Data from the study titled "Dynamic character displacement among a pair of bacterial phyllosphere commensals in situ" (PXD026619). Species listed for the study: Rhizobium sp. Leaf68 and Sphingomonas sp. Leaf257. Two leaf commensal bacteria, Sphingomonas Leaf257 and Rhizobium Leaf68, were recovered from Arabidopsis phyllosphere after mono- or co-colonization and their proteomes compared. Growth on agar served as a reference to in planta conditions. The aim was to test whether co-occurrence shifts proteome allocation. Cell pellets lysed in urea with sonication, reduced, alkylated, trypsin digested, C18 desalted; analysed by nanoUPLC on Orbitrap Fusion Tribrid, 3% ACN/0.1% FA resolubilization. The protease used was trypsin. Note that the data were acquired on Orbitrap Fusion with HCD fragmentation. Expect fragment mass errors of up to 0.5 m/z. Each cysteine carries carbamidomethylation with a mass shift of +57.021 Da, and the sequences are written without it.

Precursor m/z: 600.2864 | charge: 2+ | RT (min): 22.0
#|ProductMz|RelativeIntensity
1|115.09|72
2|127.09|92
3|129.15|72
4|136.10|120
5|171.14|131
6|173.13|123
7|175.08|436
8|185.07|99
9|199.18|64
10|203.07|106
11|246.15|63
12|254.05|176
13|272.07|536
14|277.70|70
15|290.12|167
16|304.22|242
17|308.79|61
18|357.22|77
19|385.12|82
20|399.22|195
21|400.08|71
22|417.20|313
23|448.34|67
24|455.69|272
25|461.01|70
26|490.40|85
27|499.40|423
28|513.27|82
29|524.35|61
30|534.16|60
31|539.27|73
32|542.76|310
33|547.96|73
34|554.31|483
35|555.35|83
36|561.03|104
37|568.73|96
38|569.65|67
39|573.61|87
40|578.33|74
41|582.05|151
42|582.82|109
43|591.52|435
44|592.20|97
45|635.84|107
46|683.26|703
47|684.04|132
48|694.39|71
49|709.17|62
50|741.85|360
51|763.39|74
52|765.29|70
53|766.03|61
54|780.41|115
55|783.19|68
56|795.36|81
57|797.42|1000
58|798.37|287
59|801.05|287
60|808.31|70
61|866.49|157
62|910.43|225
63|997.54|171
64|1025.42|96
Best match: DSSINEHLER
Posterior probability: 0.99
PTMs: none; Chemical formula: C48H78N16O20; Monoisotopic mass: 1198.5578 Da; Explained intensity: 65%; Bonds covered: 9 of 9; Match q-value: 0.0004; Protein: Excinuclease ABC subunit UvrB (uvrB, A0A7Y7QYT3); Protein positions: 113-122; Observed mass: 1198.558 Da; Residues whose order the peaks leave open: none
Explained peaks: y1 or a2 = 175.08; b2-H2O = 185.07; b2 = 203.07; b3-H2O = 272.07; b3 = 290.12; y2 = 304.22; b4-H2O = 385.12; y3-H2O or y6(2+) = 399.22; y3 = 417.20; y7(2+) = 455.69; y8-H2O(2+) = 490.40; y8(2+) = 499.40; b9(2+) = 513.27; y9(2+) = 542.76; y4 = 554.31; y4 iso1 = 555.35; precursor-H2O(2+) = 591.52; y5 = 683.26; b7-H2O = 765.29; y6-NH3 = 780.41; b7 = 783.19; y6 = 797.42; y6 iso1 = 798.37; y7 = 910.43; y8 = 997.54; b9 = 1025.42